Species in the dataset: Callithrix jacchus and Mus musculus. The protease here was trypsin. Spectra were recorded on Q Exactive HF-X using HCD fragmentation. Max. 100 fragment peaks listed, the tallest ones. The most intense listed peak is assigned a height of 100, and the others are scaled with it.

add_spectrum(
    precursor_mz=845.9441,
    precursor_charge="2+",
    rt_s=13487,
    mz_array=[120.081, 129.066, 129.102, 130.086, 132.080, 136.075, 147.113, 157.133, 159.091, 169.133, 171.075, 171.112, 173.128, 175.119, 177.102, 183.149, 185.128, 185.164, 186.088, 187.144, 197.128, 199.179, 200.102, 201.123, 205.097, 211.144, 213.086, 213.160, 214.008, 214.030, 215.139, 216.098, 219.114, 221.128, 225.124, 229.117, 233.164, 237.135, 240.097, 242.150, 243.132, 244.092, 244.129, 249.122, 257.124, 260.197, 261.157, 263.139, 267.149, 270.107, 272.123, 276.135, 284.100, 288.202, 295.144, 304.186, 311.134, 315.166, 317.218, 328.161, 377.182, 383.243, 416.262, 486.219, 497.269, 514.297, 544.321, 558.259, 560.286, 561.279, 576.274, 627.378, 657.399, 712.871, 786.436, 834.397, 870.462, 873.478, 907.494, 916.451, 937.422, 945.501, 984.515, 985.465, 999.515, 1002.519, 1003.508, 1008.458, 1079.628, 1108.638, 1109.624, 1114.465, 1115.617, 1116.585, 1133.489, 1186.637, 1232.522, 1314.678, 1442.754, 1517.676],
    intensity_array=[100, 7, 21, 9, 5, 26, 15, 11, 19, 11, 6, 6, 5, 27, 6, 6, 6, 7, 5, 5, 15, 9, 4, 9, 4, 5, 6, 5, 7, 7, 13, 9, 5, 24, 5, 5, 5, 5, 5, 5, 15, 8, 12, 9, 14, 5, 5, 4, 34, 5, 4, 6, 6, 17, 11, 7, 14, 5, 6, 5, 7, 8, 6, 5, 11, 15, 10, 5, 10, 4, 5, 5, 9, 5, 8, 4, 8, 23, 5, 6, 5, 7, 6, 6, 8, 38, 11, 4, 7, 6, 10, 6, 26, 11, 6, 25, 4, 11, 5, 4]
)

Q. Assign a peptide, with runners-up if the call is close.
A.
* TFQQALESELQQLR (0.99)

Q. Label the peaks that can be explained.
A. imm(F) 120.081; y1 175.119; a2 221.128; b2 249.122; y2 288.202; QQA internal 328.161; b3 377.182; y3 416.262; y4 544.321; b5-H2O 558.259; b5 576.274; y5 657.399; y12-H2O(2+) 712.871; y6 786.436; y7 873.478; y8-H2O 984.515; y8 1002.519; y9 1115.617; y10 1186.637; y11 1314.678; y12 1442.754